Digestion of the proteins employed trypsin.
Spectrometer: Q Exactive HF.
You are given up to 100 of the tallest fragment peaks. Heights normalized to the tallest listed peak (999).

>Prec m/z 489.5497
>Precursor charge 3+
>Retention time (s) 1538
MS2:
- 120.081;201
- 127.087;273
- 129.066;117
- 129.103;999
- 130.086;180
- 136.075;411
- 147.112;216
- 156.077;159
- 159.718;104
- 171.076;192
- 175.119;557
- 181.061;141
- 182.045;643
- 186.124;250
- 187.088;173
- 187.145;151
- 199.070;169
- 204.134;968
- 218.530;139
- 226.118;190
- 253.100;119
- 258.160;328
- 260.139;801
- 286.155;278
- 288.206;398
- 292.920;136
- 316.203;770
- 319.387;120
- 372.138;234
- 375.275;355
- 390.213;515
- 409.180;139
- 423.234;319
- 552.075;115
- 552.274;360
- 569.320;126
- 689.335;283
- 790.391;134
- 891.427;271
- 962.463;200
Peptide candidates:
* DM(ox)GGQATTHEFTR, 99%
Modifications: oxidation on M2 | Chemical formula: C59H91N19O23S | Explained intensity: 23% | Bonds covered: 7 of 12 | Order taken from the database: D1-Q5, F11-T12
Annotated peaks:
y1 +R	175.119
y3 +FT	423.234
y4 +E	552.274
y5 +H	689.335
y6 +T	790.391
y7 +T	891.427
y8 +A	962.463
y2-H2O	258.160
b2-CH4SO	199.070
immonium F	120.081